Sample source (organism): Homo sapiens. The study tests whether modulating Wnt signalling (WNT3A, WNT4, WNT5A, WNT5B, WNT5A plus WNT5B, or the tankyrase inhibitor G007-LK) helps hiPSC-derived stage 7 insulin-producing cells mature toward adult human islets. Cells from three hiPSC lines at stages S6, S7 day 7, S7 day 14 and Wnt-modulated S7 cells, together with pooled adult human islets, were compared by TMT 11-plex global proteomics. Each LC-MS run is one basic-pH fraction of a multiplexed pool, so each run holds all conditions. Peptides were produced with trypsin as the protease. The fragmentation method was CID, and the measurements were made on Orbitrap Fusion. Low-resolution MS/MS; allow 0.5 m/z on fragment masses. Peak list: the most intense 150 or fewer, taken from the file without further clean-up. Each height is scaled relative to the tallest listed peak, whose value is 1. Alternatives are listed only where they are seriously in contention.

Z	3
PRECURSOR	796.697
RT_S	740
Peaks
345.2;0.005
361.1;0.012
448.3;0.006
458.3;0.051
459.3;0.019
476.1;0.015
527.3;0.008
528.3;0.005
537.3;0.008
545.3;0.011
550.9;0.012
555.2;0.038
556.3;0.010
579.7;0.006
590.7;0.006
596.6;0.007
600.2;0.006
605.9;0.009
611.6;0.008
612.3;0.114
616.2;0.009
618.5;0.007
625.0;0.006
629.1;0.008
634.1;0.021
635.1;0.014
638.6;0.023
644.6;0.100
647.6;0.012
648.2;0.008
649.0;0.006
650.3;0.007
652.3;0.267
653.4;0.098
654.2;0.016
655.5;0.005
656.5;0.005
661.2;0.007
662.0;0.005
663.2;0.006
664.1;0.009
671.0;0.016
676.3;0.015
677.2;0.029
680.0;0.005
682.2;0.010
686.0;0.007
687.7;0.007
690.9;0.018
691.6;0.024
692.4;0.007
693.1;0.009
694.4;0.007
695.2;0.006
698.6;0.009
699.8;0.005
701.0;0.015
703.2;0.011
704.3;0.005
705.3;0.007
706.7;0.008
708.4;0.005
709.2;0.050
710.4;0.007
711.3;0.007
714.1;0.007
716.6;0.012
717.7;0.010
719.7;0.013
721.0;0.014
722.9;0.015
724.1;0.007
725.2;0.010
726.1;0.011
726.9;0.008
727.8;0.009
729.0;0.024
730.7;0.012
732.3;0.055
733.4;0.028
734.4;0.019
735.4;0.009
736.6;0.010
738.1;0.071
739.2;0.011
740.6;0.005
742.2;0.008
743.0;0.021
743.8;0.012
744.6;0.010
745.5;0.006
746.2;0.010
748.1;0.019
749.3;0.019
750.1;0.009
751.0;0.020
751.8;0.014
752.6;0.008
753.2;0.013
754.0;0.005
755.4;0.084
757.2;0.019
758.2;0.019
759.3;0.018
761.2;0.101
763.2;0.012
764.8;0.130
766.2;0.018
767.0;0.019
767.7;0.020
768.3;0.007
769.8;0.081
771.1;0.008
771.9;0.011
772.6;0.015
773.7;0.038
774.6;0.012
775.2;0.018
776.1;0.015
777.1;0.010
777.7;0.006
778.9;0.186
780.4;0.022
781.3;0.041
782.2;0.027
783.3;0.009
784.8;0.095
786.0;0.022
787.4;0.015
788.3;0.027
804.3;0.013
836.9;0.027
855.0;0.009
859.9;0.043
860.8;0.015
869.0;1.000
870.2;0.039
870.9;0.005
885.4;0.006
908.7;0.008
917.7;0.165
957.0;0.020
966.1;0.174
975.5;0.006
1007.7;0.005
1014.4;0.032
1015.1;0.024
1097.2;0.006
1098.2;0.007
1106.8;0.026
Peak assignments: 458.3: y5; 555.2: y6 +P; 652.3: y7 +P; 781.3: y8 +E; 691.6: b11 2+; 869.0: b14 2+ +PEE; 917.7: b15 2+ +P; 966.1: b16 2+ +P; 1014.4: b17 2+ +P; 778.9: y16-H2O 2+; 612.3: b15 3+ or b3-NH3; 644.6: b16 3+ or y13 2+; 459.3: y5 M+1; 556.3: y6 M+1; 653.4: y7 M+1
Putative IDs:
  [TMT6plex]-DHM[Oxidation]NASAQGHSPEEPPPPSSA - 99%
Mods: a TMT 6/10/11-plex tag on the N-terminus and oxidation on M3
Calculated monoisotopic mass: 2387.0651 Da
Bonds covered: 6 of 20
Taxon: Homo sapiens
Measured neutral mass: 2387.069 Da